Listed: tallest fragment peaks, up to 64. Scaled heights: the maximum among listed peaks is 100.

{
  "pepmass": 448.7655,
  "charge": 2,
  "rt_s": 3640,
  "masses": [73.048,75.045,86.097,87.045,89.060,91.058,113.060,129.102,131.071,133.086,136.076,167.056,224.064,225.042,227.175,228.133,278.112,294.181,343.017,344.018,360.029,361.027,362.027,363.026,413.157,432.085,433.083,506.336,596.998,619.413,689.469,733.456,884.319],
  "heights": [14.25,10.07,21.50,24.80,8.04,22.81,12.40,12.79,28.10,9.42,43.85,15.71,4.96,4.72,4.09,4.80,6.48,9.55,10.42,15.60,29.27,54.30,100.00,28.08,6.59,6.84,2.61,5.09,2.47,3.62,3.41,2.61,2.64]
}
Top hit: YNILVFK [98%]
Mods: none | Share of listed intensity explained: 20% | Measured neutral mass: 895.516 Da | Residues whose order the peaks leave open: L4-V5, F6-K7
What each peak is: 294.181 = y2, 506.336 = y4, 619.413 = y5, 733.456 = y6, 278.112 = b2, 129.102 = y1-H2O, 86.097 = imm. L/I, 136.076 = imm. Y

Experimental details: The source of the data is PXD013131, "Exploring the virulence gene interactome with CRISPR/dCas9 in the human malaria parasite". Organism(s): Plasmodium falciparum 3D7. Sample conditions: strain: 3D7. Proteolysis was carried out with trypsin. MS/MS on Q Exactive HF-X, fragmentation by HCD.